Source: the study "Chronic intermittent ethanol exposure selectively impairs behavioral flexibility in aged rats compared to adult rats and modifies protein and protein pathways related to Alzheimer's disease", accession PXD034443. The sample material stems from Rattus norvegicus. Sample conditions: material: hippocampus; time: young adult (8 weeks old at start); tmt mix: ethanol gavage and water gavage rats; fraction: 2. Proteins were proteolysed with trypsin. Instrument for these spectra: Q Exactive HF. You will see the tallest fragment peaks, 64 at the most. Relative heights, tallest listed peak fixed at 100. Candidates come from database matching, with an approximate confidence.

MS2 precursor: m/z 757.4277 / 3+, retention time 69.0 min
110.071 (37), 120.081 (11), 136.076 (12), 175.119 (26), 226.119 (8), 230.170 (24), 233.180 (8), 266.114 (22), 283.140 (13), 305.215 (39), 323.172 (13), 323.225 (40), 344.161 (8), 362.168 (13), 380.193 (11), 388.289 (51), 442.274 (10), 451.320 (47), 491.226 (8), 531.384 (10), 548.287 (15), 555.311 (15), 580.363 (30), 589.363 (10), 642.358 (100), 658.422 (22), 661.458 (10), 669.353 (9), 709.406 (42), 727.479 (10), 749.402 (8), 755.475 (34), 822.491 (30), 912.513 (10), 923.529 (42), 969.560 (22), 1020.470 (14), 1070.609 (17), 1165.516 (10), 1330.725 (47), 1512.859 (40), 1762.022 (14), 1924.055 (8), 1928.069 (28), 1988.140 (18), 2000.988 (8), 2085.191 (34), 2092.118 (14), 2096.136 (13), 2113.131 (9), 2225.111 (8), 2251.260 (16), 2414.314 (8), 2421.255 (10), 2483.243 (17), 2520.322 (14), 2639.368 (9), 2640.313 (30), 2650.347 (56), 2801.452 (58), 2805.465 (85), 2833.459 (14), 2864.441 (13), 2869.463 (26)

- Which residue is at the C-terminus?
  Lysine, i.e. K.

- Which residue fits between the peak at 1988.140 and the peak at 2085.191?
  Gap: 97.051 | Match: proline (P) | Residue mass: 97.053

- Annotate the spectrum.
  642.36 (b9-H2O++), 451.32 (y1), 1330.73 (y8), 709.41 (y3), 923.53 (b6-NH3), 305.22 (whole tag), 2085.19 (y12), 755.48 (internal PPQK[+304.2071]), 822.49 (y4), 580.36 (y2), 658.42 (internal PQK[+304.2071]), 969.56 (y5), 266.11 (b3-NH3), 1988.14 (y11), 1070.61 (y6), 323.17 (internal PPQ), 283.14 (b3), 136.08 (immonium Y), 120.08 (immonium F), 380.19 (b4), 491.23 (b5-NH3)

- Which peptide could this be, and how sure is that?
  QGPPQK[+304.2071]PYTFLEEK[+304.2071], 99%

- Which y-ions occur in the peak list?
  y1, y2, y3, y4, y5, y6, y8, y11 and y12.